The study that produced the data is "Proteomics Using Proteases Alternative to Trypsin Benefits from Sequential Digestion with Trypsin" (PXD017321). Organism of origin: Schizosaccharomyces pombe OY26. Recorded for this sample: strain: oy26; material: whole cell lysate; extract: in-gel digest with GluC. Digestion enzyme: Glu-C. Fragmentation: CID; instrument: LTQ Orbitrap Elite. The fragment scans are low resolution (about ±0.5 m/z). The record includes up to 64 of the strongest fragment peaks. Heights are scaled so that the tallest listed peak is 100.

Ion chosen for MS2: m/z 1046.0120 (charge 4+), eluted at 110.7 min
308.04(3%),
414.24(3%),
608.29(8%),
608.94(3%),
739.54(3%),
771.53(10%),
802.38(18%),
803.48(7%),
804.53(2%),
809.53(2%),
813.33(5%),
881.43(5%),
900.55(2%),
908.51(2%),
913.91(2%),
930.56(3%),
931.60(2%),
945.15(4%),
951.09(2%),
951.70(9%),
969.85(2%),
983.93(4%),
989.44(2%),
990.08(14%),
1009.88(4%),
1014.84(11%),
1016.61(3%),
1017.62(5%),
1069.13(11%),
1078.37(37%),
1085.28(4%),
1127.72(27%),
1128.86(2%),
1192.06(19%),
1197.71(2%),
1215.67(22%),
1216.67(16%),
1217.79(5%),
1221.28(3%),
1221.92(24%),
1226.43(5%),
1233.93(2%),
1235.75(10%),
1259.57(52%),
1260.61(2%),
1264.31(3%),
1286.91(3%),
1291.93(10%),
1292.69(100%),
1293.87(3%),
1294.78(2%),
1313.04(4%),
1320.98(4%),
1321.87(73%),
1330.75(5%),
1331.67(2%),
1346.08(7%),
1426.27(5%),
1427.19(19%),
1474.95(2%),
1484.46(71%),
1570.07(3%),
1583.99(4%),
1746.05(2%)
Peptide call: LRQATAGQAFPQLVFDHWSPMSGDPLDPTSKPGQIVC[+57.0215]E
Match probability: 90%
Modifications: carbamidomethylation on C37
Formula: C185H282N50O57S2
Bond coverage: 8 of 37
Order taken from the database: L1-S19, P20-M21, S22-L26, P28-T29, P32-V36, C37-E38
Matched peaks:
308.04(3%) [y2],
414.24(3%) [unknown],
608.29(8%) [y11^2],
608.94(3%) [unknown],
739.54(3%) [unknown],
771.53(10%) [unknown],
802.38(18%) [y7],
803.48(7%) [y7 iso1],
804.53(2%) [unknown],
809.53(2%) [unknown],
813.33(5%) [unknown],
881.43(5%) [unknown],
900.55(2%) [unknown],
908.51(2%) [unknown],
913.91(2%) [unknown],
930.56(3%) [y8],
931.60(2%) [y8 iso1],
945.15(4%) [unknown],
951.09(2%) [unknown],
951.70(9%) [unknown],
969.85(2%) [unknown],
983.93(4%) [unknown],
989.44(2%) [unknown],
990.08(14%) [unknown],
1009.88(4%) [unknown],
1014.84(11%) [y19^2],
1016.61(3%) [a10],
1017.62(5%) [y9],
1069.13(11%) [unknown],
1078.37(37%) [unknown],
1085.28(4%) [unknown],
1127.72(27%) [unknown],
1128.86(2%) [unknown],
1192.06(19%) [b21^2],
1197.71(2%) [unknown],
1215.67(22%) [y11],
1216.67(16%) [y11 iso1],
1217.79(5%) [unknown],
1221.28(3%) [unknown],
1221.92(24%) [unknown],
1226.43(5%) [unknown],
1233.93(2%) [unknown],
1235.75(10%) [unknown],
1259.57(52%) [unknown],
1260.61(2%) [unknown],
1264.31(3%) [unknown],
1286.91(3%) [unknown],
1291.93(10%) [unknown],
1292.69(100%) [unknown],
1293.87(3%) [unknown],
1294.78(2%) [unknown],
1313.04(4%) [unknown],
1320.98(4%) [unknown],
1321.87(73%) [unknown],
1330.75(5%) [y12],
1331.67(2%) [y12 iso1],
1346.08(7%) [unknown],
1426.27(5%) [b26^2],
1427.19(19%) [unknown],
1474.95(2%) [unknown],
1484.46(71%) [unknown],
1570.07(3%) [unknown],
1583.99(4%) [unknown],
1746.05(2%) [unknown]